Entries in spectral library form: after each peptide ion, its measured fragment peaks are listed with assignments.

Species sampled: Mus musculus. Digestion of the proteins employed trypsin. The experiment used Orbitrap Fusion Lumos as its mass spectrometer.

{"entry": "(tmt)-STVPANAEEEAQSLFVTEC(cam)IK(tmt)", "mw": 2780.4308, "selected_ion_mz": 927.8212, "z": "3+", "mzs": [201.087,230.171,241.082,259.093,283.141,376.277,400.230,418.251,435.748,472.298,489.324,489.361,499.307,507.789,517.319,543.335,626.373,644.383,649.391,685.410,747.446,757.467,778.433,799.452,860.530,870.489,879.482,885.525,978.549,997.590,999.532,1014.569,1125.617,1126.621,1128.574,1143.611,1144.611,1215.647,1257.619,1286.687], "intensities": [16,58,17,17,23,62,10,24,36,17,13,30,11,9,100,14,11,27,21,22,19,28,12,24,15,20,27,17,13,9,19,12,10,12,11,9,11,13,10,9], "annotation": ["internal-AE","whole tag","internal-EE-H2O","internal-EE","internal-PAN","y1","","b2","","","a3","y2","b3-H2O","","b3","","","","y3","b5","","","y4","b6","","b7","y5","","y6","","b8","","y7","y7 iso1","b9","","","","b10",""]}
Probability correct: 99%